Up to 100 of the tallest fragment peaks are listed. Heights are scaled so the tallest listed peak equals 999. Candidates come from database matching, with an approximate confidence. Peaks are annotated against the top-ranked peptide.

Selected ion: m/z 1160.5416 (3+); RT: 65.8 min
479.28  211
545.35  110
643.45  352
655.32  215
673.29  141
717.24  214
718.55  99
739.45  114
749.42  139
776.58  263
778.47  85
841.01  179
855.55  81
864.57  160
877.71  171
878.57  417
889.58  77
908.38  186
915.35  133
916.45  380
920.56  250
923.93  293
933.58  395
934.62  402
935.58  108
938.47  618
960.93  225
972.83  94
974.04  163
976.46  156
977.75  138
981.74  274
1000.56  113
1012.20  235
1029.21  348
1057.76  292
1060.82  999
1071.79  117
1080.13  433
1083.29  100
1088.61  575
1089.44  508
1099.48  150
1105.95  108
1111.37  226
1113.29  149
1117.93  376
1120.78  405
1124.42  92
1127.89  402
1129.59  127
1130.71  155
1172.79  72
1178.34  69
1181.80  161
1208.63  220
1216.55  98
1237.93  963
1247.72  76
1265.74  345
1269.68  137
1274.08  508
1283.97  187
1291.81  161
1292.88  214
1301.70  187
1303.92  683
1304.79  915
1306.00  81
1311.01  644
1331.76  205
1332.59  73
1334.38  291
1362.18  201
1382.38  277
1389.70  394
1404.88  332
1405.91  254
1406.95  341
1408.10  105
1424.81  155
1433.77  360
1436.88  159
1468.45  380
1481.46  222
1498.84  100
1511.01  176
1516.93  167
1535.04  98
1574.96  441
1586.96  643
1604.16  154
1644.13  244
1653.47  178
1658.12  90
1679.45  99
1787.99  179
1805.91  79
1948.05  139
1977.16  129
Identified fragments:
  776.58 y8
  877.71 y9 +T
  1105.95 y11 +EV
  1303.92 y13 +PT
  1404.88 y14 +T
  1604.16 y16 +AQ
  1274.08 y26²⁺
  933.58 b9
  717.24 b14²⁺
  1574.96 b16 +AA
  938.47 b19²⁺ +DDA
  974.04 b20²⁺ +A
  1301.70 b26²⁺
  1029.21 b21-H2O²⁺
  1292.88 b26-H2O²⁺
  1644.13 b34-H2O²⁺
  545.35 b5 or y5
  1088.61 b22²⁺ or y33³⁺
  1405.91 y14 isotope
First choice: SERTAATTDPDATDAADDAAQTPTEVTSGSTAVVR at M+1
Assignment confidence: probable, 85%
Also possible: none found
Share of listed intensity explained: 24%
Backbone bonds with an ion: 10 of 34
From protein: Acetolactate synthase (ilvB, A0A6C0UTR6)
Position in protein: 2-36
Taxon: Haloferax volcanii
Measured neutral mass: 3478.603 Da (M+1 peak)
Residues whose order the peaks leave open: S1-D9, P10-D14, D17-A19, P23-T24, E25-V26, S28-R35

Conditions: Organism: Haloferax volcanii. The proteins were cleaved with trypsin. Instrument and fragmentation method: LTQ Orbitrap Velos, CID. Low-resolution MS/MS; allow 0.5 m/z on fragment masses.